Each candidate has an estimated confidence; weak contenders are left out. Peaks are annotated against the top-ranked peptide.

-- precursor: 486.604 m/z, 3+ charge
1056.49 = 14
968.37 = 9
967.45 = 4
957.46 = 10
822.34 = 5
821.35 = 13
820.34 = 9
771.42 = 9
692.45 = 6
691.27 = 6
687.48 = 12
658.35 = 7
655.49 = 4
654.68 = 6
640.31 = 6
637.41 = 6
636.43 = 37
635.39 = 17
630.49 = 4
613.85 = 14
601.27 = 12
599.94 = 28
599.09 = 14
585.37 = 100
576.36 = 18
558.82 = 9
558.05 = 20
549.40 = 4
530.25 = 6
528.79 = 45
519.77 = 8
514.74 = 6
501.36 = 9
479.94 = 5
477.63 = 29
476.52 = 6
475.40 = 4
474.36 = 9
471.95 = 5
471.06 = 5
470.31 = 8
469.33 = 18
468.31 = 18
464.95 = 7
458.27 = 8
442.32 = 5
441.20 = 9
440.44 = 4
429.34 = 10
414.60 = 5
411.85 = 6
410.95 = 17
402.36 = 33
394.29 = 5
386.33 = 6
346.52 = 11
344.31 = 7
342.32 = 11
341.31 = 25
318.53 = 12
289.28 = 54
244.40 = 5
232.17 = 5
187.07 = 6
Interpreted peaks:
  585.37 b12++
  289.28 y3+
  528.79 b11++
  636.43 y13++
  402.36 y4+
  576.36 b12-H2O++
  1056.49 b11+
  613.85 b13++
  687.48 y7+
  601.27 b6+
  429.34 y9++
  957.46 b10+
  771.42 b8+
  501.36 y5+
  519.77 b11-H2O++
  658.35 b7+
  464.95 y10++
  344.31 y7++
  187.07 b2+
  530.25 b5+
  386.33 b8++
  640.31 b7-H2O+
  232.17 y2+
  630.49 y6+
ID: SVTELAGIGEVLGGR - near certain, 99%
Molecular formula: C62H108N18O22
Calculated mass: 1456.7886 Da
Matched intensity: 53%
Cleavages seen: 10 of 14
Precursor neutral mass: 1456.790 Da
Stretches of unproven order: S1-V2, T3-L5, G14-R15

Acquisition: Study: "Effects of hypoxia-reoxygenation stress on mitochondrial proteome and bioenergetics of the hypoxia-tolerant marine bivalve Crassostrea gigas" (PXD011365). The sample material stems from Magallana gigas. Sample conditions: material: gill mitochondria; extract: phosphoprotein-enriched mitochondrial proteins. The proteins had been digested by trypsin. Fragmentation mode: CID. Fragment tolerance: 0.5 m/z.